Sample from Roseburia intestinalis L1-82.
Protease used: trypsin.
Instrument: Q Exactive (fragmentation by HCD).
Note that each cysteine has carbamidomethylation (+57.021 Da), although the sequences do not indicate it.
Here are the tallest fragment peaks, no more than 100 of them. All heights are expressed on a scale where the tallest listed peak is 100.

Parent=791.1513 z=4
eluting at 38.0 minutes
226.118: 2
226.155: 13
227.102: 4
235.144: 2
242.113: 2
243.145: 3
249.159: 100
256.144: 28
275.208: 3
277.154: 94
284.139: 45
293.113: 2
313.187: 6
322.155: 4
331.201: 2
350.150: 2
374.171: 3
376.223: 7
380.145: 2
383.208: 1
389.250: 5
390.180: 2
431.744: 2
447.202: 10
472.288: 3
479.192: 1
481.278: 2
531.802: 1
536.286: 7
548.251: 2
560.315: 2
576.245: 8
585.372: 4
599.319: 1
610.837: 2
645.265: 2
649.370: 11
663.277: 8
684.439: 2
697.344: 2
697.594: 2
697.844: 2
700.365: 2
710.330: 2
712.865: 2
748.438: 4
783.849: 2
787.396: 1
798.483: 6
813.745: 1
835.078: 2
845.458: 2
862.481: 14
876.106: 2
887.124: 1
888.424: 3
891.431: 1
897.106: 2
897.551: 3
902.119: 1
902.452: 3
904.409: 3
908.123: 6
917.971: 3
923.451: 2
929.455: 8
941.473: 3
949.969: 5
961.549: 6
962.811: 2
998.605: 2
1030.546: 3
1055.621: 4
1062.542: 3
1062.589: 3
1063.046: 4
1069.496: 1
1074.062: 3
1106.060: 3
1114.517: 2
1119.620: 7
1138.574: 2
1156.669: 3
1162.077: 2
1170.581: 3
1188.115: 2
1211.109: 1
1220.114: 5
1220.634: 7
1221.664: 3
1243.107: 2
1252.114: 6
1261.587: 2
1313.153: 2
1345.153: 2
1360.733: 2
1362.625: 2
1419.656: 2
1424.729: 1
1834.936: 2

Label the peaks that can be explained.
m/z 275.208: y(2) +KK
m/z 389.250: y(3) +N
m/z 536.286: y(4) +M(ox)
m/z 649.370: y(5) +L
m/z 748.438: y(6) +V
m/z 862.481: y(7) +N
m/z 431.744: y(7)^2
m/z 961.549: y(8) +V
m/z 481.278: y(8)^2
m/z 1062.589: y(9) +T
m/z 531.802: y(9)^2
m/z 1119.620: y(10) +G
m/z 560.315: y(10)^2
m/z 610.837: y(11)^2 +T
m/z 1424.729: y(13) +GM(ox)
m/z 712.865: y(13)^2
m/z 949.969: y(17)^2
m/z 1062.542: y(19)^2 +PK
m/z 1106.060: y(20)^2 +S
m/z 1170.581: y(21)^2 +E
m/z 1252.114: y(22)^2 +Y
m/z 835.078: y(22)^3
m/z 1345.153: y(23)^2 +W
m/z 897.106: y(23)^3
m/z 929.455: y(24)^3 +P
m/z 697.344: y(24)^4
m/z 277.154: b(2) +LY
m/z 376.223: b(3) +V
m/z 472.288: y(4)-CH4SO
m/z 585.372: y(5)-CH4SO
m/z 684.439: y(6)-CH4SO
m/z 798.483: y(7)-CH4SO
m/z 845.458: y(7)-NH3
m/z 897.551: y(8)-CH4SO
m/z 998.605: y(9)-CH4SO
m/z 1055.621: y(10)-CH4SO
m/z 1156.669: y(11)-CH4SO
m/z 1360.733: y(13)-CH4SO
m/z 1834.936: y(17)-CH4SO
m/z 917.971: y(17)-CH4SO^2
m/z 1030.546: y(19)-CH4SO^2
m/z 1074.062: y(20)-CH4SO^2
m/z 1162.077: y(21)-NH3^2
m/z 1220.114: y(22)-CH4SO^2
m/z 1243.107: y(22)-H2O^2
m/z 1313.153: y(23)-CH4SO^2
m/z 249.159: a(2)
m/z 226.155: PK internal
m/z 227.102: PE internal
m/z 243.145: NK internal
m/z 256.144: PW-CO internal
m/z 284.139: PW internal
m/z 293.113: YE internal
m/z 313.187: SPK internal
m/z 322.155: WY-CO internal
m/z 350.150: WY internal
m/z 374.171: PEF internal
m/z 380.145: YES internal
m/z 383.208: VPW internal
m/z 390.180: M(ox)NK internal
m/z 447.202: PWY internal
m/z 479.192: WYE internal
m/z 576.245: PWYE internal
m/z 599.319: PKPEF internal
m/z 663.277: PWYES internal
m/z 700.365: PKPEFT internal
m/z 697.594: y(24)^4 M+1
m/z 697.844: y(24)^4 M+2
m/z 1063.046: y(19)^2 M+1

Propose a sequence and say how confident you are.
LYVPWYESPKPEFTGM(ox)TGTVNVLM(ox)NKK
Probability correct: 0.99